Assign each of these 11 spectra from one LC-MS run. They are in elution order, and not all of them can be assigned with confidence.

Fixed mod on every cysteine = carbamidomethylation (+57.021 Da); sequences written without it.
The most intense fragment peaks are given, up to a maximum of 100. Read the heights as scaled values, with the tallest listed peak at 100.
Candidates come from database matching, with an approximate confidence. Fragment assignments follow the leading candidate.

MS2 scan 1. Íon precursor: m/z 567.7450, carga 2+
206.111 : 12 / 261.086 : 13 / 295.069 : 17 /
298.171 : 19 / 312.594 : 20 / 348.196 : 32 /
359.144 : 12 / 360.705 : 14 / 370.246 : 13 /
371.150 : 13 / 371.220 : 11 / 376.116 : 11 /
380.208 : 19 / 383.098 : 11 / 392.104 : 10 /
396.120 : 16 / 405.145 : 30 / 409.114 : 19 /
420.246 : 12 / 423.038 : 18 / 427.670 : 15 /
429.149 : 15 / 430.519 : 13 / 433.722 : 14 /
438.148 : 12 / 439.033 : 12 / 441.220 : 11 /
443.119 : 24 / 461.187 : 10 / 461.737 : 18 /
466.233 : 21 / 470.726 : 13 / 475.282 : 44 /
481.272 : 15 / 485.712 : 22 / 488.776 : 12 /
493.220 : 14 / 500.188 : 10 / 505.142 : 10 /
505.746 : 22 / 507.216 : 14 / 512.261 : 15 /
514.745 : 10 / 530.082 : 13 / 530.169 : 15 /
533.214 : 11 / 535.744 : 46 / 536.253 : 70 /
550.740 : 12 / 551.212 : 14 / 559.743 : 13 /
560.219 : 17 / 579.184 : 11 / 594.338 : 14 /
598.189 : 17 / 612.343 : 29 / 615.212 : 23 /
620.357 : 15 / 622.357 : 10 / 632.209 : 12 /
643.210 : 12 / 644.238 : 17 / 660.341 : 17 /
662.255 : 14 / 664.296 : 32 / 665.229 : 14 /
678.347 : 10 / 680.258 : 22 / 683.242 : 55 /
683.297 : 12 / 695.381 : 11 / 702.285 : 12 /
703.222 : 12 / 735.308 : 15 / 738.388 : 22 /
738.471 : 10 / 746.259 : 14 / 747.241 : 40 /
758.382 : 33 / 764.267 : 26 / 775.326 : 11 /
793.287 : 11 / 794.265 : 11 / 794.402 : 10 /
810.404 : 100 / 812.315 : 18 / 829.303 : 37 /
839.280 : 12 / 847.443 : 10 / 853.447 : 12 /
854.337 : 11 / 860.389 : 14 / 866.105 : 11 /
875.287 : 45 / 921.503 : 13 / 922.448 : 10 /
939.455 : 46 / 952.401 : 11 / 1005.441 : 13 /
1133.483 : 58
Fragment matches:
475.282,y4
612.343,y5
261.086,b2
376.116,b3
747.241,b6
875.287,b7
438.148,b7^2+
371.220,y3-NH3
594.338,y5-H2O
810.404,y7-CH4SO
493.220,y8-H2O^2+
505.142,b4-H2O
683.242,b6-CH4SO
429.149,b7-H2O^2+
535.744,p-CH4SO^2+
Assignment: MEDM[Oxidation]HSQIK
Certainty: 75%
Other candidates: M[Oxidation]EDMHSQIK (15%)
The doubt is over which residue is modified.

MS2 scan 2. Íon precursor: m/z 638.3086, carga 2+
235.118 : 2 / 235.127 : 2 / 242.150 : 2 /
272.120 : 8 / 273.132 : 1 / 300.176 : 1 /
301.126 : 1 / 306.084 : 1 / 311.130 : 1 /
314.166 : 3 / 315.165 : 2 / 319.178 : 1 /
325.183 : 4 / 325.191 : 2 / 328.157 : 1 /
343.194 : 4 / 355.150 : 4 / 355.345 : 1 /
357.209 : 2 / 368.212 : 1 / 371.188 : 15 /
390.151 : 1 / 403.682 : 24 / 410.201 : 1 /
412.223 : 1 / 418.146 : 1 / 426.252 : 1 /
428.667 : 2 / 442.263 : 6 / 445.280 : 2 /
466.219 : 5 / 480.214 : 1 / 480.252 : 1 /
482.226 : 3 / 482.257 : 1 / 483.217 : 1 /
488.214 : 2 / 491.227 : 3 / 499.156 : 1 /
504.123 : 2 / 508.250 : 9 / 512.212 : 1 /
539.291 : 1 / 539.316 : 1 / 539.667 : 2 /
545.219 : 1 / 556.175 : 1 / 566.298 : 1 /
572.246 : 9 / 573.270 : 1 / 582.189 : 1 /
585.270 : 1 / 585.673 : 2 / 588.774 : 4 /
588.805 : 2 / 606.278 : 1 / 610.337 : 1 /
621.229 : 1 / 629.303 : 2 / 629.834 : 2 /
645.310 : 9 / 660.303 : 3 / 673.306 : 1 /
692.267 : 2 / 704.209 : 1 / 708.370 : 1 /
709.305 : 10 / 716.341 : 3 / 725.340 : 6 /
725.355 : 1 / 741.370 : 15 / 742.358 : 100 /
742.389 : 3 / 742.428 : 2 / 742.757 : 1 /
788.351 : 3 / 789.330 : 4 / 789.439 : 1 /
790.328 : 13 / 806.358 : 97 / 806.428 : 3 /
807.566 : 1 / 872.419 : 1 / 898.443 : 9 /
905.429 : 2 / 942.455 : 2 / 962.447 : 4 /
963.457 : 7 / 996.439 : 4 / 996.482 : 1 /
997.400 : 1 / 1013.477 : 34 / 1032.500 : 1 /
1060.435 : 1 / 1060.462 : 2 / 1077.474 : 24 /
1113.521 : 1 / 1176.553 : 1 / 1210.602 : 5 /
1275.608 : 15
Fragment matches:
572.246,y4
709.305,y5
806.358,y6
403.682,y6^2+
905.429,y7
962.447,y8
1077.474,y9
588.774,y10^2+
314.166,b3
371.188,b4
508.250,y4-CH4SO
645.310,y5-CH4SO
742.358,y6-CH4SO
788.351,y6-H2O
789.330,y6-NH3
898.443,y8-CH4SO
1013.477,y9-CH4SO
343.194,a4
629.303,p-H2O^2+
1275.608,p
272.120,internal-VDG
545.219,internal-PHYM[Oxidation]
Assignment: VVDGVPHYM[Oxidation]SR
Certainty: 99%
Other candidates: none in contention
Calculated monoisotopic mass: 1274.6078 Da
Precursor error: -4.0 ppm
Bonds covered: 7 of 10
Residues the ladder does not order: Y8-R11

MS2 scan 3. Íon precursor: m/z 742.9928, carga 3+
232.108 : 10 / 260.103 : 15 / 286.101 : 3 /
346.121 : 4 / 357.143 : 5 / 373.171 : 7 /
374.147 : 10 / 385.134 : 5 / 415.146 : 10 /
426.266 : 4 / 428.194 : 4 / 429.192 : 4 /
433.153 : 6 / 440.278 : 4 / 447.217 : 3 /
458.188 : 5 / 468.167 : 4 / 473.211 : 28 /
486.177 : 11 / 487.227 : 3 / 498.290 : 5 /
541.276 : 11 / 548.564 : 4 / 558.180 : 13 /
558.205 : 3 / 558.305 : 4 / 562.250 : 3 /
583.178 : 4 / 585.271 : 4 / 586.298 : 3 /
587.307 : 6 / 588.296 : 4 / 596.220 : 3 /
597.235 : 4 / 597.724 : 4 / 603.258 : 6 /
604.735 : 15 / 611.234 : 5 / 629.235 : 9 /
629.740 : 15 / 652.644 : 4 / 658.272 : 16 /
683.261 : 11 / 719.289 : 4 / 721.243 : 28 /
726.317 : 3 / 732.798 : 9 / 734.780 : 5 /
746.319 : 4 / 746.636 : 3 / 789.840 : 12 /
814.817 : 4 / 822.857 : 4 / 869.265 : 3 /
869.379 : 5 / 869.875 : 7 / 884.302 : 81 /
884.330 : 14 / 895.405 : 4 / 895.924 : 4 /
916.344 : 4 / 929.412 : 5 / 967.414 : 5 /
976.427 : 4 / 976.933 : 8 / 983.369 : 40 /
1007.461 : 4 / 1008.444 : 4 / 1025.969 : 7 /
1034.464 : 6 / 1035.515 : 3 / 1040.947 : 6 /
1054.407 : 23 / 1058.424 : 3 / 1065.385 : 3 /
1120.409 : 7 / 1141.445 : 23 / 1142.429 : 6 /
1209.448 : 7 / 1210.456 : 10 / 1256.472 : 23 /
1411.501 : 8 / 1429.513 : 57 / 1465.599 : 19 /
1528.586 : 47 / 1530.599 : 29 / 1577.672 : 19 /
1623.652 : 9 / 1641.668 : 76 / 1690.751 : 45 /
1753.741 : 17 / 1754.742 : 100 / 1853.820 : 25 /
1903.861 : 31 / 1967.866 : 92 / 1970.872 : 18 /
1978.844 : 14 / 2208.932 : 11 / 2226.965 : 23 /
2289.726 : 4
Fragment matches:
658.272,y5
916.344,y7
1120.409,y9
629.235,y10^2+
1429.513,y12
1528.586,y13
1641.668,y14
1754.742,y15
1853.820,y16
1967.866,y17
260.103,b2
374.147,b3
473.211,b4
586.298,b5
433.153,y3-NH3
597.235,y10-CH4SO^2+
1411.501,y12-H2O
1577.672,y14-CH4SO
1623.652,y14-H2O
1690.751,y15-CH4SO
869.379,y15-NH3^2+
1903.861,y17-CH4SO
232.108,a2
558.305,a5
2226.965,p
426.266,internal-VNVI
869.875,y15-NH3^2+ isotope
Assignment: CVNVIIVGDHGM[Oxidation]EEAHCDR
Certainty: 99%
Other candidates: none in contention
Calculated monoisotopic mass: 2225.9616 Da
Precursor error: -2.3 ppm
Bonds covered: 10 of 18
Residues the ladder does not order: C1-V2, G8-D9, G11-M12, A15-R19

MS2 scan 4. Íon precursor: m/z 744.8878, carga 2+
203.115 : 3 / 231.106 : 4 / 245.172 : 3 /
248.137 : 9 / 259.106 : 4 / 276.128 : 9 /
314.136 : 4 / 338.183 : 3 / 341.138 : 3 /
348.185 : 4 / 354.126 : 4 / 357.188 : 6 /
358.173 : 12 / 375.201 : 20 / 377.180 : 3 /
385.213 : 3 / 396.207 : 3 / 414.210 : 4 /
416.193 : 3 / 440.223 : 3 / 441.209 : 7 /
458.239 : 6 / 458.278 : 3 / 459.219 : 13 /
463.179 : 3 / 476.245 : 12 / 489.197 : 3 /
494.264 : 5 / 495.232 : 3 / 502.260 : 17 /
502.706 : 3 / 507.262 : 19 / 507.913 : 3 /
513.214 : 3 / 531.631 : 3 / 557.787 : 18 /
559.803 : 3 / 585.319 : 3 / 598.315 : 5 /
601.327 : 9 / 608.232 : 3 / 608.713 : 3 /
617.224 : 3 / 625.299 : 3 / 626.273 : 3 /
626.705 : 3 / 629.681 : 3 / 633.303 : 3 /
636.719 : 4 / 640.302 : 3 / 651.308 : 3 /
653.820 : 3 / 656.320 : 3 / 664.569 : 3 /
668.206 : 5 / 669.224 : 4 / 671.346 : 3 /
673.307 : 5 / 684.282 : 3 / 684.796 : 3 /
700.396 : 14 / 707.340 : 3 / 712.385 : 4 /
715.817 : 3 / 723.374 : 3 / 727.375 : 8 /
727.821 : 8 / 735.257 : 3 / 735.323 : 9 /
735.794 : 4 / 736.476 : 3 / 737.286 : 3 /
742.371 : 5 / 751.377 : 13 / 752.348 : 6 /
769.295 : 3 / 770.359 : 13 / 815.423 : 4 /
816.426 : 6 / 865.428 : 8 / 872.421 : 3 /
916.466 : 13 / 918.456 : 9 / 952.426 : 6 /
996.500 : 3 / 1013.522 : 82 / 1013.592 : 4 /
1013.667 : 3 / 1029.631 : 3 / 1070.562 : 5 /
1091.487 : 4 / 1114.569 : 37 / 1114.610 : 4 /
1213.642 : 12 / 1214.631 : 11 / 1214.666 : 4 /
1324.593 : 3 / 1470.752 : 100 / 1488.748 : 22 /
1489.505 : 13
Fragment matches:
502.260,y5
601.327,y6
700.396,y7
815.423,y8
916.466,y9
1013.522,y10
507.262,y10^2+
1114.569,y11
557.787,y11^2+
1213.642,y12
375.201,b3
476.245,b4
996.500,y10-NH3
598.315,y12-H2O^2+
259.106,b2-NH3
357.188,b3-H2O
358.173,b3-NH3
458.239,b4-H2O
459.219,b4-NH3
248.137,a2
314.136,internal-PTD
Assignment: QFVTPTDVVSGNPK
Certainty: 99%
Other candidates: none in contention
Calculated monoisotopic mass: 1487.7620 Da
Precursor error: -0.6 ppm
Bonds covered: 8 of 13
Residues the ladder does not order: Q1-F2, S10-K14

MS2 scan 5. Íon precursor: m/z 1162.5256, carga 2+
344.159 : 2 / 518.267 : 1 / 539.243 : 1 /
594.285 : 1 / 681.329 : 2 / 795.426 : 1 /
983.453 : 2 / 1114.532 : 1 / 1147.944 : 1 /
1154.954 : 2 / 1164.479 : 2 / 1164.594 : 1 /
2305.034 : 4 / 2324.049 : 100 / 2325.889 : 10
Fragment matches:
518.267,y5
681.329,y6
983.453,y17^2+
2324.049,p
Assignment: VGTTQSFSCQEGFTLYGSAQR
Certainty: 60%
Other candidates: none in contention

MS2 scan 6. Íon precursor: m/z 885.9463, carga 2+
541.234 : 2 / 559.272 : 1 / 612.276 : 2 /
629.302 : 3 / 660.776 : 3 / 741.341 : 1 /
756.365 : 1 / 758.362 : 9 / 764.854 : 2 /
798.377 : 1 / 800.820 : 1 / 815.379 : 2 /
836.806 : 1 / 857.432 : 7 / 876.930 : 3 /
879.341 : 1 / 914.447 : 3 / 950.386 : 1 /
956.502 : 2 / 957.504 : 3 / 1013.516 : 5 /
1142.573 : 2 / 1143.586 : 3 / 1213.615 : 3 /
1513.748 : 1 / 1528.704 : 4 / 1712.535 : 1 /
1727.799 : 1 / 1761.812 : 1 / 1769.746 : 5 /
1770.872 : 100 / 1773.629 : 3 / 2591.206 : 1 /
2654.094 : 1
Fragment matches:
758.362,y6
857.432,y7
956.502,y8
1142.573,y9
1213.615,y10
1513.748,y12
629.302,b5
815.379,b6
914.447,b7
1013.516,b8
741.341,y6-NH3
541.234,b4-NH3
612.276,b5-NH3
876.930,p-H2O^2+
1770.872,p
Assignment: KEWNAWVVPEDEIR
Certainty: 90%
Other candidates: none in contention
Calculated monoisotopic mass: 1769.8737 Da
Precursor error: +2.5 ppm
Bonds covered: 6 of 13
Residues the ladder does not order: K1-E2, W3-N4, P9-R14

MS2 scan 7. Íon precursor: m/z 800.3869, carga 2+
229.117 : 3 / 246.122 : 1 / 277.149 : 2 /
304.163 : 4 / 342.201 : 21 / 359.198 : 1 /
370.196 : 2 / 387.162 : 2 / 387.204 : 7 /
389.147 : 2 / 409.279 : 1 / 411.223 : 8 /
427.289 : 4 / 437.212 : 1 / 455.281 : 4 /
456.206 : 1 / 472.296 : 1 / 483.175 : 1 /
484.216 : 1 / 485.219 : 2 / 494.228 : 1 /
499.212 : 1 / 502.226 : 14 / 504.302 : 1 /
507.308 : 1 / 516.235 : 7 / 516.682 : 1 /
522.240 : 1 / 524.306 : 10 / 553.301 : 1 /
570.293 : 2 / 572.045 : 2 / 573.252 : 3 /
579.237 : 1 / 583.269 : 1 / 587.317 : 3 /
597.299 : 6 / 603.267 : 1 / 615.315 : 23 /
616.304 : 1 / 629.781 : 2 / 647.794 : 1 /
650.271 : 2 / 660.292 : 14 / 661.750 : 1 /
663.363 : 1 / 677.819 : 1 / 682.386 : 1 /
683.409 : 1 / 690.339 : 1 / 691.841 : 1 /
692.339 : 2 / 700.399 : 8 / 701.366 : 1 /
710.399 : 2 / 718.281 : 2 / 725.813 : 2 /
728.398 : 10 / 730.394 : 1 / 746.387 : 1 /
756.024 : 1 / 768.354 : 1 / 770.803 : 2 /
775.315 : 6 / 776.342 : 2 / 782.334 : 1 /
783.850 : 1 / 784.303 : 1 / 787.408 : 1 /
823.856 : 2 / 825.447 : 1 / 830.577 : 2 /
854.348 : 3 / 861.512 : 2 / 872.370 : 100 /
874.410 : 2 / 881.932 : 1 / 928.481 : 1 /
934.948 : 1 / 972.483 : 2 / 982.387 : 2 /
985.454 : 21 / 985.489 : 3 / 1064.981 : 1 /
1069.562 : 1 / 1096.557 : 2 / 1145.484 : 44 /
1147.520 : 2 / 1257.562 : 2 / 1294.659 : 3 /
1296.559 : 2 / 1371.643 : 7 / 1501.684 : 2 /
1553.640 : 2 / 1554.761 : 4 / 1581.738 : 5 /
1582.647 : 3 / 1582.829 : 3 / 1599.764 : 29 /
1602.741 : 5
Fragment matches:
304.163,y2
516.235,y4
603.267,y5
660.292,y6
775.315,y7
872.370,y8
985.454,y9
1145.484,y10
573.252,y10^2+
629.781,y11^2+
1371.643,y12
229.117,b2
342.201,b3
455.281,b4
615.315,b5
728.398,b6
825.447,b7
499.212,y4-NH3
854.348,y8-H2O
677.819,y12-NH3^2+
597.299,b5-H2O
710.399,b6-H2O
427.289,a4
587.317,a5
700.399,a6
1599.764,p
387.204,internal-LIC
Assignment: IDLICLPDGSPDER
Certainty: 99%
Other candidates: none in contention
Calculated monoisotopic mass: 1598.7610 Da
Precursor error: -1.1 ppm
Bonds covered: 10 of 13
Residues the ladder does not order: I1-D2, P11-D12, E13-R14

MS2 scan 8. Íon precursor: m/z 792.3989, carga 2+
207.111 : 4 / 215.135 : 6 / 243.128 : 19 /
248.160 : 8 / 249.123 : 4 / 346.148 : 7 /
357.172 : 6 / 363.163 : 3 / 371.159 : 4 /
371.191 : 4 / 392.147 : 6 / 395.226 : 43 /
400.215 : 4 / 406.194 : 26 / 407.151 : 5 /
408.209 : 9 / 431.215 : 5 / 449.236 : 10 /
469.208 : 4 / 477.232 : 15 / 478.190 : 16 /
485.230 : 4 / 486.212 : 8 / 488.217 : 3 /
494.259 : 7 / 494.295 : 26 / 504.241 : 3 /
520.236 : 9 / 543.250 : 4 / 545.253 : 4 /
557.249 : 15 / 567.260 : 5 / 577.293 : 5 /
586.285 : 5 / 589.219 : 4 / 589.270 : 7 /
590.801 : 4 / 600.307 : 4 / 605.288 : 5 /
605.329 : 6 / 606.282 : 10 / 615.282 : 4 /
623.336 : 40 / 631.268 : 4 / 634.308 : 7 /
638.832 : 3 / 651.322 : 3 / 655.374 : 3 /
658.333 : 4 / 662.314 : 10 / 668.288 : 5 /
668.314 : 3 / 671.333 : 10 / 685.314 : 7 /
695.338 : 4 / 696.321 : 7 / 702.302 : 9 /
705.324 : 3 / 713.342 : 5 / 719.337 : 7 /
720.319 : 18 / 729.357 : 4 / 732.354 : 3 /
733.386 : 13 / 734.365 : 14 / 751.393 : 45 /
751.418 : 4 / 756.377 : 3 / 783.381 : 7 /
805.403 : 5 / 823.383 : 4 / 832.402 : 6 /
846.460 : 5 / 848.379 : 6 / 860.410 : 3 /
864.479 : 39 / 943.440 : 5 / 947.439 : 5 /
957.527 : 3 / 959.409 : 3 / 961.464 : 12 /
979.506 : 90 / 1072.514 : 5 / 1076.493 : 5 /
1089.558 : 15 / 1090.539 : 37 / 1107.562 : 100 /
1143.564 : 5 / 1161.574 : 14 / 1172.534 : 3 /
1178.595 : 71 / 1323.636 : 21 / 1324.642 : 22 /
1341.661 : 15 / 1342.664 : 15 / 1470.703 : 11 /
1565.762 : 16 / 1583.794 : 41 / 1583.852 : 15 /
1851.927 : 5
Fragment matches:
248.160,y2
395.226,y3
494.295,y4
623.336,y5
751.393,y6
864.479,y7
979.506,y8
1107.562,y9
1178.595,y10
1341.661,y11
671.333,y11^2+
1470.703,y12
406.194,b3
477.232,b4
605.288,b5
720.319,b6
961.464,b8
605.329,y5-H2O
733.386,y6-H2O
734.365,y6-NH3
846.460,y7-H2O
1089.558,y9-H2O
1090.539,y9-NH3
1161.574,y10-NH3
1324.642,y11-NH3
702.302,b6-H2O
943.440,b8-H2O
1172.534,b10-NH3
215.135,a2
449.236,a4
577.293,a5
1583.794,p
249.123,internal-FT
357.172,internal-QDL
363.163,internal-YAQ
371.191,internal-LQE
478.190,internal-YAQD
485.230,internal-QDLQ
504.241,internal-QEVF
1342.664,y11 isotope
Assignment: LEYAQDLQEVFTK
Certainty: 99%
Other candidates: none in contention
Calculated monoisotopic mass: 1582.7879 Da
Precursor error: -2.9 ppm
Bonds covered: 11 of 12
Residues the ladder does not order: T12-K13

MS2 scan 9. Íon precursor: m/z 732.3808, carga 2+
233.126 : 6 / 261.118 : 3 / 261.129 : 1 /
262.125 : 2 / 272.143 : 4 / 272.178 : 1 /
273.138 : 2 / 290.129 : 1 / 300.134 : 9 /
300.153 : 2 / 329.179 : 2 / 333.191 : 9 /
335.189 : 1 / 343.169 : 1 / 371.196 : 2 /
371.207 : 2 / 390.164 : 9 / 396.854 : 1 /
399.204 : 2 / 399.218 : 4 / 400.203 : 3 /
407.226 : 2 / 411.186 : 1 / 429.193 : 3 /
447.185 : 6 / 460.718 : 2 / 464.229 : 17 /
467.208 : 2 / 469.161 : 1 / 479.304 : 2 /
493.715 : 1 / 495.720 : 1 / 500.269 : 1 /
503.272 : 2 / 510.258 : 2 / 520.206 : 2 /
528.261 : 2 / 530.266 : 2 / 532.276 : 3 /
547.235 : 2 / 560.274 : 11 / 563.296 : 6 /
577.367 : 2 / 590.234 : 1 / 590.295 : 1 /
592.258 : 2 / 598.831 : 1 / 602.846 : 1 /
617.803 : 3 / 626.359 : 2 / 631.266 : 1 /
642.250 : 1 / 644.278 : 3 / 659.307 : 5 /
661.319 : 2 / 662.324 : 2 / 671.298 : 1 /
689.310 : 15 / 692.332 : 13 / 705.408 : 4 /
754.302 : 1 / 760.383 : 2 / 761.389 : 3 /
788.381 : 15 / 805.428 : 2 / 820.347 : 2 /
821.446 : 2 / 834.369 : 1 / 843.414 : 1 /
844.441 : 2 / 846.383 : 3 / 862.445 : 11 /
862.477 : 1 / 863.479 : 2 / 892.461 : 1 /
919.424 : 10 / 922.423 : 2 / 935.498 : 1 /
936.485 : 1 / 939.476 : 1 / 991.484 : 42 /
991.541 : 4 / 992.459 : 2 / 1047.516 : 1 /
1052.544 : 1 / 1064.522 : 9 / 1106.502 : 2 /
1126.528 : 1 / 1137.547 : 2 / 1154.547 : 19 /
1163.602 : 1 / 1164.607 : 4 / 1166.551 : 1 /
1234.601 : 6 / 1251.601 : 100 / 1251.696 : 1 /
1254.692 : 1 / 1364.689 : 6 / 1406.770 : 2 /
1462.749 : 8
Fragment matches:
333.191,y2
464.229,y3
563.296,y4
692.332,y5
805.428,y6
862.445,y7
991.484,y8
1154.547,y9
1251.601,y10
1364.689,y11
844.441,y7-H2O
300.153,internal-EGL
390.164,internal-PYE
399.218,internal-GLEV
429.193,internal-EGLE
447.185,internal-PYEG
689.310,internal-PYEGLE
Assignment: VIPYEGLEVMWK
Certainty: 99%
Other candidates: none in contention
Calculated monoisotopic mass: 1462.7530 Da
Precursor error: -4.1 ppm
Bonds covered: 10 of 11
Residues the ladder does not order: W11-K12

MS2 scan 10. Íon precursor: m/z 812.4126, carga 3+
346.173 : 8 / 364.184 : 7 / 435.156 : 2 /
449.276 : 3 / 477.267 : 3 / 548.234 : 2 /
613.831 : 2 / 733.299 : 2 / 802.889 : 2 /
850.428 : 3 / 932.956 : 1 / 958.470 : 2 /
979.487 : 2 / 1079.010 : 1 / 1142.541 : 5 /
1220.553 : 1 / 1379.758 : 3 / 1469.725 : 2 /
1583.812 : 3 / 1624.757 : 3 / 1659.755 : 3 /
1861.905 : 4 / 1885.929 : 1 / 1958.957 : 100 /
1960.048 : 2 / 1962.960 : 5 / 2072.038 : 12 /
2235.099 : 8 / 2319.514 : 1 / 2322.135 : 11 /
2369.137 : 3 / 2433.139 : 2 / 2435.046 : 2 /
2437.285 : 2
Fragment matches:
613.831,y10^2+
1583.812,y13
1861.905,y15
1958.957,y16
2072.038,y17
2235.099,y18
2322.135,y19
364.184,b3
477.267,b4
346.173,b3-H2O
449.276,a4
733.299,internal-PYDIED
Assignment: LSYIPYDIEDSVECLPLRPR
Certainty: 90%
Other candidates: none in contention
Calculated monoisotopic mass: 2434.2202 Da
Precursor error: -1.8 ppm
Bonds covered: 7 of 19
Residues the ladder does not order: Y6-D7, I8-D10, S11-R20

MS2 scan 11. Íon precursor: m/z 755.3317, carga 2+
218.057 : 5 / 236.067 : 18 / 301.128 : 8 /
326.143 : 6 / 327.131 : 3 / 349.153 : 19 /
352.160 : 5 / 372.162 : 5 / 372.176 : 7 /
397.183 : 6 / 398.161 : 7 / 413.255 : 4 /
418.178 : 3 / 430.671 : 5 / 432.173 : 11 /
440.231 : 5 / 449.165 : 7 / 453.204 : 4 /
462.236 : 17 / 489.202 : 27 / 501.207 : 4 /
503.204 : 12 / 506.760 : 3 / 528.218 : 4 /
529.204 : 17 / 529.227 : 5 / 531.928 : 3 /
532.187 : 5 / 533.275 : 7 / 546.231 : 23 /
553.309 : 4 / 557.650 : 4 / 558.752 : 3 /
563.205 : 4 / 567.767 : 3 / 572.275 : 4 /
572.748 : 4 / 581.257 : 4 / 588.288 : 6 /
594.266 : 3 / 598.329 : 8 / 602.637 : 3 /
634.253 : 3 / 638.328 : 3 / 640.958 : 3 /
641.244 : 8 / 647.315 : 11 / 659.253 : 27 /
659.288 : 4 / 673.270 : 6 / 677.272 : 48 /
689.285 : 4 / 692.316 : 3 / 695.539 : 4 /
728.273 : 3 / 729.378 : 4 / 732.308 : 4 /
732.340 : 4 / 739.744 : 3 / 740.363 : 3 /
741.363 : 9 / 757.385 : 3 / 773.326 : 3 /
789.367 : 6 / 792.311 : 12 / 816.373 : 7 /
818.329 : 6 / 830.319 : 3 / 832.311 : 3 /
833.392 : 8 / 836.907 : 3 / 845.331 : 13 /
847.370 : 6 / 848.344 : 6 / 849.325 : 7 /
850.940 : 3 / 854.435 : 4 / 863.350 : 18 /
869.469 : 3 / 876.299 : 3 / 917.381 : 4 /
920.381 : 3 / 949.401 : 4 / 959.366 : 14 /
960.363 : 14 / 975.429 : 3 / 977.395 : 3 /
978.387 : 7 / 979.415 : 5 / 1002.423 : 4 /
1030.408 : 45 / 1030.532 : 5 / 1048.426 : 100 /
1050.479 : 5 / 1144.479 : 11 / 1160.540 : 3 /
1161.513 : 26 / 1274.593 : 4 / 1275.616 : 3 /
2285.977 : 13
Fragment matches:
236.067,y2
349.153,y3
462.236,y4
533.275,y5
647.315,y6
833.392,y7
546.231,b5
677.272,b6
863.350,b7
977.395,b8
1048.426,b9
1161.513,b10
1274.593,b11
218.057,y2-H2O
816.373,y7-NH3
326.143,b3-H2O
327.131,b3-NH3
397.183,b4-H2O
398.161,b4-NH3
528.218,b5-H2O
529.204,b5-NH3
659.253,b6-H2O
845.331,b7-H2O
960.363,b8-NH3
1030.408,b9-H2O
1144.479,b10-NH3
949.401,a8
301.128,internal-WN
372.162,internal-WNA
449.165,internal-MMW
503.204,internal-MWNA
563.205,internal-MMWN
Assignment: QQSAMMWNALLGC
Certainty: 99%
Other candidates: none in contention
Calculated monoisotopic mass: 1508.6574 Da
Precursor error: -5.7 ppm
Bonds covered: 7 of 12
Residues the ladder does not order: Q1-M5, G12-C13

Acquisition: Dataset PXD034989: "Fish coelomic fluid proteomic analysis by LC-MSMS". The enzyme used for digestion was trypsin. The experiment used timsTOF Pro as its mass spectrometer.